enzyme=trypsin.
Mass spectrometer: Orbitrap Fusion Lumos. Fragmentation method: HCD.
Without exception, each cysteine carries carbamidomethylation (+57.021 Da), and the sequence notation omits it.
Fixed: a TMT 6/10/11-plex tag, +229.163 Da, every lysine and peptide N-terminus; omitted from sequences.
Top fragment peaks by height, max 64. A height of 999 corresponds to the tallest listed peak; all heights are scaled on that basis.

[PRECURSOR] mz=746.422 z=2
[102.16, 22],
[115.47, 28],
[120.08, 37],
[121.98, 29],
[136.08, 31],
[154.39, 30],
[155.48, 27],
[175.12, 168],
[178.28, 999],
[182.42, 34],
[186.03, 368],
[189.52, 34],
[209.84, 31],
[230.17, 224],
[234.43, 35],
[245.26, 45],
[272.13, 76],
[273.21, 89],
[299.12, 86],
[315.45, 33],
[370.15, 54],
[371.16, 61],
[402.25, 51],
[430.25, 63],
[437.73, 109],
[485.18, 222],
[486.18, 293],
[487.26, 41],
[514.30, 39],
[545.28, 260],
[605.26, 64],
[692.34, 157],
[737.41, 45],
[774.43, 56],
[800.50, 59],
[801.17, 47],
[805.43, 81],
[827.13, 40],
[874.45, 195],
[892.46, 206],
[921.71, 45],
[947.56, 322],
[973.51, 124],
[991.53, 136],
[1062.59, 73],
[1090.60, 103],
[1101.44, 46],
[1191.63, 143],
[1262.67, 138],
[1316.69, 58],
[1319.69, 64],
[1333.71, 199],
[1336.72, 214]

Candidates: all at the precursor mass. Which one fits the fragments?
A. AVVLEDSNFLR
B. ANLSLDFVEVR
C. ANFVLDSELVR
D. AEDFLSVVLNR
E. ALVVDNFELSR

Answer: D
Matched b and y ions: 2 for A, 2 for B, 2 for C, 12 for D and 2 for E.

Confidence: 0.99
Explained peaks:
175.12: y1
800.50: y7
947.56: y8
1062.59: y9
1191.63: y10
430.25: b2
545.28: b3
692.34: b4
805.43: b5
892.46: b6
991.53: b7
1090.60: b8
272.13: y2-NH3
874.45: b6-H2O
973.51: b7-H2O
273.21: a1
402.25: a2
737.41: prec-H2O²⁺
120.08: imm F
230.17: whole tag